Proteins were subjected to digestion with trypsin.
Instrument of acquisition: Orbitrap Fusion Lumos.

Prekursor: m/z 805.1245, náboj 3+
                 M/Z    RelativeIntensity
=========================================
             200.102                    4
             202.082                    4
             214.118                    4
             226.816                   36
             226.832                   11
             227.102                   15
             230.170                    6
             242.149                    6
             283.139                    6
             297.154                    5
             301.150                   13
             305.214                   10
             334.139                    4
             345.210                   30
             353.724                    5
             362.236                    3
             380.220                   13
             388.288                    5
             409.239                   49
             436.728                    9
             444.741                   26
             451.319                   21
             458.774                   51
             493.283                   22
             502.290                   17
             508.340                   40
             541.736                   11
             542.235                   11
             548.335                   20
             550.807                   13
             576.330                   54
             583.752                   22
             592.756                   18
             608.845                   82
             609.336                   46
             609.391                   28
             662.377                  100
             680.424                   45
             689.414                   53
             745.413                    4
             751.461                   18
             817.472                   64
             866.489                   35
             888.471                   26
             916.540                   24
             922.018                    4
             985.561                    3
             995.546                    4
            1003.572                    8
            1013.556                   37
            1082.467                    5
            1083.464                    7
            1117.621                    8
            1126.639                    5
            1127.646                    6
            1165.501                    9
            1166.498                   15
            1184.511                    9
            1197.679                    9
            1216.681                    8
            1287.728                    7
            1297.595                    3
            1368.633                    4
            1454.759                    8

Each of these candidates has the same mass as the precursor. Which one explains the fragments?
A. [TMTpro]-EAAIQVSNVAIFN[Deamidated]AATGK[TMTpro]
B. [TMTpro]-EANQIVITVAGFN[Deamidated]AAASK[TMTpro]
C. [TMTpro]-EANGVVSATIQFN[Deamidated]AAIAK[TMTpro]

A, i.e. [TMTpro]-EAAIQVSNVAIFN[Deamidated]AATGK[TMTpro].

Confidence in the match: 99%
Assigned peaks: 451.319 is y1; 508.340 is y2; 609.391 is y3; 680.424 is y4; 751.461 is y5; 866.489 is y6; 1013.556 is y7; 1126.639 is y8; 1197.679 is y9; 576.330 is b3; 689.414 is b4; 817.472 is b5; 916.540 is b6; 1003.572 is b7; 1117.621 is b8; 1216.681 is b9; 1287.728 is b10; 995.546 is y7-H2O; 985.561 is b7-H2O; 548.335 is a3; 283.139 is int. VSN-H2O; 301.150 is int. VSN; 334.139 is int. FN[Deamidated]A; 305.214 is cleaved tag; 1127.646 is y8 M+1